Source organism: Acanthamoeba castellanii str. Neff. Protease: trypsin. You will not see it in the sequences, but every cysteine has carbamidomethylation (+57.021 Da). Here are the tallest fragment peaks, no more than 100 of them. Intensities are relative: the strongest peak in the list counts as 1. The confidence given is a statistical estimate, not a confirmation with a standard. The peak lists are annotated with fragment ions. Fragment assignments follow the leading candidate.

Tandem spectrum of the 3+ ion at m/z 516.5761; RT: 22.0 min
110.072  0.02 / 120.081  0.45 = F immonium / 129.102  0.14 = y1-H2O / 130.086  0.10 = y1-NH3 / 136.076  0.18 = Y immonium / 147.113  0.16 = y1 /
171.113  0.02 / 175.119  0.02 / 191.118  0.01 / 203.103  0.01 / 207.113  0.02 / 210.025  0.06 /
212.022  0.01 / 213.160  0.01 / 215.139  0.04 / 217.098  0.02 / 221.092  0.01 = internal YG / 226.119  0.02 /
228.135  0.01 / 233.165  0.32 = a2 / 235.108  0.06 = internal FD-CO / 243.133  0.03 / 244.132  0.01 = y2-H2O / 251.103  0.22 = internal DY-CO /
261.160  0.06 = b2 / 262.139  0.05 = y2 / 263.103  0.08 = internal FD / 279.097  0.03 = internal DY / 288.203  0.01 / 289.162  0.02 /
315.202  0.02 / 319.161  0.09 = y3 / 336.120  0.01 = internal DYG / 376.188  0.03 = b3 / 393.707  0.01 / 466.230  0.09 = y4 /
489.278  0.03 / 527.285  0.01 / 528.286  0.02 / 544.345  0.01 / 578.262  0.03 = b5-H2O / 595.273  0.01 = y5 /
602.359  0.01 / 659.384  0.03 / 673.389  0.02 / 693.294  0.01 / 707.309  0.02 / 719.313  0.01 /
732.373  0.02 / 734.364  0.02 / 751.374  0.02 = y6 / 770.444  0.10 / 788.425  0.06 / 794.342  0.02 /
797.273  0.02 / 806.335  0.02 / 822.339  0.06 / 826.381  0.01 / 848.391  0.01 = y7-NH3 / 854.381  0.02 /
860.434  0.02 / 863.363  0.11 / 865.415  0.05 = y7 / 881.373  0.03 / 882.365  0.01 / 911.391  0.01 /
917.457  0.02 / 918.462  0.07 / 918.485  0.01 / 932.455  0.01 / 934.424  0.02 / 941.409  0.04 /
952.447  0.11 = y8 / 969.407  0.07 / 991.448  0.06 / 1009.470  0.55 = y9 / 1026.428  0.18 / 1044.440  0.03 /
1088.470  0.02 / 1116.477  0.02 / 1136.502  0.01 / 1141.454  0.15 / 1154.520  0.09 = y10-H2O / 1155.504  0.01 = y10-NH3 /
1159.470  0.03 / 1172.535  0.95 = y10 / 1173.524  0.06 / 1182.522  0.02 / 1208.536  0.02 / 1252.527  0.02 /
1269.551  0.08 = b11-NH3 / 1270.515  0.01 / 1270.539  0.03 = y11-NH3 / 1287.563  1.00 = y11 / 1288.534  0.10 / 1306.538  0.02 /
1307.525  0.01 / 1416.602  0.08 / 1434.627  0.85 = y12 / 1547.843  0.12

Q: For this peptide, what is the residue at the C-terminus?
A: That is lysine (K).

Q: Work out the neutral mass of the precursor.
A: M = (m/z − 1.00728) × 3 = 1546.706 Da.

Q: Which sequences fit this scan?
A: IFDYGSNREFGDK
Posterior probability: 0.99

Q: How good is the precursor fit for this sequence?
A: Compared with the calculated m/z (516.5757), the error amounts to +0.8 ppm.

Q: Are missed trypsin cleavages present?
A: Missed sites: 1, after R8.